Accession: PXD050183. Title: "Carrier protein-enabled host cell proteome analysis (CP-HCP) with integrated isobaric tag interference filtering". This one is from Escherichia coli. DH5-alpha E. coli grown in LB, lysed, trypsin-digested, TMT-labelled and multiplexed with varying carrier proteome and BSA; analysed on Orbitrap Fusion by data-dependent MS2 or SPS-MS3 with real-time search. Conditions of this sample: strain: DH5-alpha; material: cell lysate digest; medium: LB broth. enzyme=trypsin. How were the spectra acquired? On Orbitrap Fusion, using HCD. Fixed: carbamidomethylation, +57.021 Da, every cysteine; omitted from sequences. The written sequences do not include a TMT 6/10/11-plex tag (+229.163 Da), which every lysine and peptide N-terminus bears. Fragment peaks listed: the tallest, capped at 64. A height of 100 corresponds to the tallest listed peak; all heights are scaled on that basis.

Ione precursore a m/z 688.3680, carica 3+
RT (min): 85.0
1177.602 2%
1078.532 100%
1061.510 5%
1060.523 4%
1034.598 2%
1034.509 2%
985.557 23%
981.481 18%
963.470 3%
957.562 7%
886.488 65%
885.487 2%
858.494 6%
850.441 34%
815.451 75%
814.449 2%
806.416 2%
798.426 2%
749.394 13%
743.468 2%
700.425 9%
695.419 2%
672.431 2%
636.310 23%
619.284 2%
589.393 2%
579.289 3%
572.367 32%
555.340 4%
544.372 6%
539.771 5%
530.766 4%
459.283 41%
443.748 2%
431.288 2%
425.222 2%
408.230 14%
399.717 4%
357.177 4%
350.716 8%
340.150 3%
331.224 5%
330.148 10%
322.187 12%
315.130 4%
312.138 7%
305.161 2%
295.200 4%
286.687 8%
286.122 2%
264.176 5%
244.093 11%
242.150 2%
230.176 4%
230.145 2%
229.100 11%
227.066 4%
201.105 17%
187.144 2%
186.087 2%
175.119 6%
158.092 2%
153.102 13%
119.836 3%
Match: TQLQDAVPMTLGQEFR
Probability: 99%
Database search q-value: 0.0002; Protein match: Aspartate ammonia-lyase (aspA, Q8XDS0); Protein positions: 190-205; Neutral mass: 2062.082 Da; Order taken from the database: T1-L3, Q13-E14
Fragment annotation: y9 (1078.532) | b5 (815.451) | b6 (886.488) | y7 (850.441) | b3 (572.367) | y5 (636.310) | b7 (985.557) | y8 (981.481) | int PM-28 (201.105) | y6 (749.394) | y2 (322.187) | int PM (229.100) | int QD (244.093) | int PMT (330.148) | b4 (700.425) | int PMT-18 (312.138) | a7 (957.562) | y1 (175.119) | a6 (858.494) | y9^2+ (539.771) | y9-17 (1061.510) | y9-18^2+ (530.766) | int QDA (315.130) | int LQD (357.177) | y9-18 (1060.523) | y4 (579.289) | y8-18 (963.470) | y2-17 (305.161) | b5-17 (798.426) | y10 (1177.602) | y5-17 (619.284) | int QL (242.150) | y1-17 (158.092) | int GQ (186.087)